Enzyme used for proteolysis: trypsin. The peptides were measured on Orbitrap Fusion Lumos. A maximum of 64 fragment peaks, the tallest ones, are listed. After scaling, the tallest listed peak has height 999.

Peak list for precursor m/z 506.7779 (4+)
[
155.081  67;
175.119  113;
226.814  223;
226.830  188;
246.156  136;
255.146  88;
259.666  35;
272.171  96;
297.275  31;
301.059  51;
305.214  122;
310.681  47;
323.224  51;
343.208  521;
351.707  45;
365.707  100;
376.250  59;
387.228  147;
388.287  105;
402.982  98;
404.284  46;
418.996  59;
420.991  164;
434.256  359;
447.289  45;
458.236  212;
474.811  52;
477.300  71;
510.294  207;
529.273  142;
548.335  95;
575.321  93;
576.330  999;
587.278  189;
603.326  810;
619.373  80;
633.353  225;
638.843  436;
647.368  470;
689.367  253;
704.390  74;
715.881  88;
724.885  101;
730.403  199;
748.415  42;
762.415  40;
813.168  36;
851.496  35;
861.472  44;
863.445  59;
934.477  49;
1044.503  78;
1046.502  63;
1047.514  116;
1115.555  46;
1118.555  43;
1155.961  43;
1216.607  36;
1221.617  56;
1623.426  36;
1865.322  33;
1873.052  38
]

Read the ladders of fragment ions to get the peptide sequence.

Neutral mass 2023.082 Da (precursor m/z 506.7779, 4+).

The y ions, taken from the C-terminus, build up from water plus a proton (19.018):
y1 175.119: +156.101 = R
y2 272.171: +97.052 = P
y3 343.208: +71.037 = A
y4 458.236: +115.028 = D
y5 587.278: +129.042 = E
Subtracting the last y ion from MH+: 1436.81 = a gap (residues unknown)

b ions read from the N-terminal end; the starting point is a proton (1.007):
b1 434.256: +433.249 = E with the terminal +304.21
b3 576.330: +142.074 = a mass that would fit A + A
b4 647.368: +71.038 = A
b5 748.415: +101.047 = T

Across the two ladders, b 748.415 to the complement of y 587.278: 689.40 = a gap (residues unknown)

Sequence with mass gaps: [+304.2071]-E{142.074}AT{689.40}EDAPR.

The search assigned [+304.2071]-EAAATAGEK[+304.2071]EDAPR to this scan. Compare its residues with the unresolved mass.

- AA: calculated 142.074, observed 142.074
- AGEK[+304.2071]: calculated 689.403, observed 689.40
Total: 2023.083 Da calculated, 2023.082 Da from the precursor.

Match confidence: near certain
Fragment annotation:
- b3, 576.33
- y8 2+, 603.33
- y3, 343.21
- b4, 647.37
- y9 2+, 638.84
- b1, 434.26
- y10 2+, 689.37
- y4, 458.24
- y6 2+, 510.29
- b5-H2O, 730.40
- y5, 587.28
- tag ion, 305.21
- y1, 175.12
- y11 2+, 724.89
- y2, 272.17
- a3, 548.34
- y2-NH3, 255.15
- y11-H2O 2+, 715.88
- a4, 619.37
- a2, 477.30
- b5, 748.42